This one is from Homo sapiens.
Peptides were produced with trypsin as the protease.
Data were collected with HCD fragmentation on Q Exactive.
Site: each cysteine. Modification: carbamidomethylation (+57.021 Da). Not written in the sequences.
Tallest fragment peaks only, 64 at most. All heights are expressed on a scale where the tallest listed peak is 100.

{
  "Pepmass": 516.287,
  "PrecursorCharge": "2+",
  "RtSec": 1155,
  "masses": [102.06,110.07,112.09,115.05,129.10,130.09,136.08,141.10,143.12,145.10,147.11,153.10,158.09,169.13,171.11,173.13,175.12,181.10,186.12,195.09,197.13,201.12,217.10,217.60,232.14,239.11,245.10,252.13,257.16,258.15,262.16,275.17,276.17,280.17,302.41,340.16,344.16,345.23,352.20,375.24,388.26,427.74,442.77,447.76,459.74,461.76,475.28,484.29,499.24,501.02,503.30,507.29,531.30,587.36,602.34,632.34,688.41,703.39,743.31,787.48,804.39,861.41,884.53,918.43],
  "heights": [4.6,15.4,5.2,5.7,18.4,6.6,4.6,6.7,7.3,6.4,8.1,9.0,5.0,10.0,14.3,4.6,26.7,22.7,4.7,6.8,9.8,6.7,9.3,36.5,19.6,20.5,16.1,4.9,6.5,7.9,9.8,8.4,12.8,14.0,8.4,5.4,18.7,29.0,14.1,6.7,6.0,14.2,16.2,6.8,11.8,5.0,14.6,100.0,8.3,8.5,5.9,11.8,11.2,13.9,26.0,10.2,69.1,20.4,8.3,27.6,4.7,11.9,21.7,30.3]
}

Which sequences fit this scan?
1) M[Oxidation]PVTK[GG]LGR [0.99]

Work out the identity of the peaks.
112.09: imm(R-NH3), 158.09: y1-NH3, 175.12: y1, 181.10: b2-CH4SO, 217.10: a2, 232.14: y2, 245.10: b2, 280.17: b3-CH4SO, 344.16: b3, 345.23: y3, 442.77: y7^2, 484.29: p-CH4SO^2, 507.29: p-H2O^2, 587.36: y4, 688.41: y5, 787.48: y6, 884.53: y7

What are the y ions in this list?
y1, y2, y3, y4, y5, y6 and y7.

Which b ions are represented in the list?
b2 and b3.

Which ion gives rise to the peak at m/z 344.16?
The ion observed at m/z 344.16 is b3. It represents the first 3 residues (MPV), charge 1+.